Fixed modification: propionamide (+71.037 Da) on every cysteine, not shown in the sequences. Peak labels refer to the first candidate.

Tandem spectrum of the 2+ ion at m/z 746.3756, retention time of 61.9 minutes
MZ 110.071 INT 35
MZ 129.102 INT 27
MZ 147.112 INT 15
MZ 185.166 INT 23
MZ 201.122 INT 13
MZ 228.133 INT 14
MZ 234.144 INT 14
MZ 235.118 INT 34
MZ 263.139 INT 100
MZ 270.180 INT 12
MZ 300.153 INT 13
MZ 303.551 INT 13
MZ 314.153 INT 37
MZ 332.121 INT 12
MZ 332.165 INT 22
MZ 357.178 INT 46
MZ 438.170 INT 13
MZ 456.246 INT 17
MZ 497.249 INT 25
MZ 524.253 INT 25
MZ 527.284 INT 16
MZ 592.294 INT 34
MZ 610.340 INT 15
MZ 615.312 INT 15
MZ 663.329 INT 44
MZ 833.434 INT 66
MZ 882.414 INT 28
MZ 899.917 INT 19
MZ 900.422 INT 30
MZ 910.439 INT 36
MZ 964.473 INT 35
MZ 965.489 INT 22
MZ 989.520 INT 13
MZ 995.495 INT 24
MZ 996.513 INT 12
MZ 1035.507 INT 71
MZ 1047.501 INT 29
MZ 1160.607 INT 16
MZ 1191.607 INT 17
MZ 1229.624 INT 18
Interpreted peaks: 1035.51 -> y11; 833.43 -> y9; 357.18 -> b4; 663.33 -> y7; 964.47 -> y10; 592.29 -> y6; 129.10 -> y1-H2O; 1191.61 -> y13; 456.25 -> b5; 527.28 -> b6; 147.11 -> y1; 234.14 -> y2; 228.13 -> int(GVA); 300.15 -> b3; 270.18 -> int(IGV)
Call: ADIGVAMGIAGSDVSK as its M+1 isotope - 0.90
Mods: none; Elemental formula: C62H107N17O23S; Calculated mass: 1489.7446 Da; Intensity explained: 41%; Backbone bonds with an ion: 9 of 15; Order taken from the database: A1-I3, G8-I9, G11-V14

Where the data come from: organism=Bos taurus. Experimental condition: strain: German Holstein; material: kidney cortex and medulla; medium: total mixed ration, 15% crude protein. The digesting enzyme was trypsin. Spectra were acquired on Q Exactive HF.